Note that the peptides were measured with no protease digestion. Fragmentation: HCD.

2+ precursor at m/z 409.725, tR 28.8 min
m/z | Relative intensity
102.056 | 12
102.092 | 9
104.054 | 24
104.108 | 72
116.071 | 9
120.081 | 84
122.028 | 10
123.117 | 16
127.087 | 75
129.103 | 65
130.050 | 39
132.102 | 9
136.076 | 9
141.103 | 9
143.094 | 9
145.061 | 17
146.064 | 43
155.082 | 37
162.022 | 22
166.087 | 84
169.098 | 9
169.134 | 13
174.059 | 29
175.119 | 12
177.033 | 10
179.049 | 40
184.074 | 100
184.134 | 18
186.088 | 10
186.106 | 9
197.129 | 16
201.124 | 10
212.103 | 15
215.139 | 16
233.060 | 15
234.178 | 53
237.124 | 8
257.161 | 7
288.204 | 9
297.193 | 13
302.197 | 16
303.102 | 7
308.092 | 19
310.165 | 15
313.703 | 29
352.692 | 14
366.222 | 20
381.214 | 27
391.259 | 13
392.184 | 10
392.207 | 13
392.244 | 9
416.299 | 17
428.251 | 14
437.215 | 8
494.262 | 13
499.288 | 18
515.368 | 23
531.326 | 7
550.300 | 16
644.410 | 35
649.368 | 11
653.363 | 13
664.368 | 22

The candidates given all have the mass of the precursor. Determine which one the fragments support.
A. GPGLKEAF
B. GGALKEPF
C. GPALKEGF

Candidate A: GPGLKEAF.

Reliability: 0.99
Matched peaks: 102.06 immonium E; 120.08 immonium F; 127.09 a2; 155.08 b2; 166.09 y1; 212.10 b3; 237.12 y2; 381.21 y7++; 428.25 int GLKE; 494.26 y4; 653.36 b7; 664.37 y6